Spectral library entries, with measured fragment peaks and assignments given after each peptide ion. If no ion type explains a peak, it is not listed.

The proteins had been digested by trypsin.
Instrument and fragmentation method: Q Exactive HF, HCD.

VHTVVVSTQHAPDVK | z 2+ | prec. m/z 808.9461
(129.103,15) y1-H2O
(147.113,9) y1
(209.140,12) a2
(237.135,100) b2
(246.182,20) y2
(320.173,17) b3-H2O
(338.183,33) b3
(419.241,17) b4-H2O
(437.251,15) b4
(458.262,37) y4
(529.300,11) y5
(536.321,17) b5
(750.403,9) y14-H2O²⁺
(799.940,13) precursor-H2O²⁺
(982.496,23) y9
(1081.563,23) y10
(1180.637,21) y11
(1279.705,14) y12
(1380.751,33) y13
Conf.: near certain, 99%

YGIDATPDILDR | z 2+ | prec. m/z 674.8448
(136.076,100) imm. Y
(175.119,75) y1
(221.093,31) b2
(516.316,32) y4
(728.395,86) y6
(829.443,28) y7
(900.480,34) y8
(1015.508,56) y9
Conf.: near certain, 99%

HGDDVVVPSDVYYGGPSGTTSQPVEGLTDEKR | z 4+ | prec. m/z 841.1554
(282.109,10) internal PSD-H2O
(300.120,26) internal PSD
(303.214,7) y2
(399.189,15) internal VPSD
(425.143,5) b4
(432.258,9) y3
(496.217,4) a5
(524.211,14) b5
(562.252,7) internal PSDVY
(572.305,9) y10²⁺
(595.285,6) a6
(601.304,8) y17³⁺
(623.280,43) b6
(648.333,10) y5
(694.353,10) a7
(722.348,100) b7
(809.410,7) y15²⁺
(818.438,21) y7
(852.924,6) y16²⁺
(901.453,19) y17²⁺
(929.962,16) y18²⁺
(947.481,19) y8
(949.474,7) y19-H2O²⁺
(958.473,42) y19²⁺
(1021.460,35) b10
(1040.005,20) y20²⁺
(1046.552,6) y9
(1120.529,31) b11
(1143.603,70) y10
(1271.663,7) y11
(1283.594,21) b12
(1358.695,11) y12
(1459.742,8) y13
Conf.: near certain, 99%